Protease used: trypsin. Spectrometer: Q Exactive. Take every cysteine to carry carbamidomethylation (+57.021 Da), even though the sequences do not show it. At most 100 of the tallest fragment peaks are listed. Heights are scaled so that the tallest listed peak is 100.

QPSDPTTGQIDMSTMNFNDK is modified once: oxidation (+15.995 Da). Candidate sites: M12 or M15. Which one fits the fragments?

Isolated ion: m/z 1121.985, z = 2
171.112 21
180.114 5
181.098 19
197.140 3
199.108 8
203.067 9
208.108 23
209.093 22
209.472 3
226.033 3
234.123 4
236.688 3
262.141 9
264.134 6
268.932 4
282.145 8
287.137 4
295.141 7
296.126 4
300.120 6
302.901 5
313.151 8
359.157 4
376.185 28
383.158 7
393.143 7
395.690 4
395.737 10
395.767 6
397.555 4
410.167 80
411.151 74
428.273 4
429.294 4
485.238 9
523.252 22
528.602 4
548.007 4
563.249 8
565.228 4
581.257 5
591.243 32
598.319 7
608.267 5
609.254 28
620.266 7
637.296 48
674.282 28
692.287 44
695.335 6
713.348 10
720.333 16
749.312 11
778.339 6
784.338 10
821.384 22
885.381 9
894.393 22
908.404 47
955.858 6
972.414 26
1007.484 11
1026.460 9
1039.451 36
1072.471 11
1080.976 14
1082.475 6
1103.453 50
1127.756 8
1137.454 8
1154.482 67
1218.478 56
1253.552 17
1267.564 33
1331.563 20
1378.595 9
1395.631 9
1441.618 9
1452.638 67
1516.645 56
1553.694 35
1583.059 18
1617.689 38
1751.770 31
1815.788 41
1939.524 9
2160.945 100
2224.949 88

Modification at M15 explains y7 at 885.381 and y8 at 972.414; modification at M12 does not. The modification sits at M15, so the peptide is QPSDPTTGQIDMSTM(+15.99)NFNDK.

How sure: 99%
Fragment annotation:
171.112  int(PT-CO)
181.098  int(PT-H2O)
199.108  int(PT)
203.067  int(SD)
208.108  b2-H2O
209.093  b2-NH3
262.141  y2
287.137  int(TGQ)
295.141  b3-H2O
296.126  b3-NH3
300.120  int(PSD)
313.151  b3
359.157  y3-NH3
376.185  y3
410.167  b4-H2O
411.151  b4-NH3
485.238  int(PTTGQ)
523.252  y4
598.319  int(PTTGQI)
608.267  b6-H2O
609.254  b6-NH3
620.266  y5-NH3
637.296  y5
720.333  y6-CH4SO
821.384  y7-CH4SO
885.381  y7
894.393  b9-H2O
908.404  y16^2
972.414  y8
1007.484  b10-H2O
1039.451  y9-CH4SO
1103.453  y9
1154.482  y10-CH4SO
1218.478  y10
1253.552  b12-H2O
1267.564  y11-CH4SO
1331.563  y11
1395.631  y12-CH4SO
1441.618  b14-H2O
1452.638  y13-CH4SO
1516.645  y13
1553.694  y14-CH4SO
1617.689  y14
1815.788  y16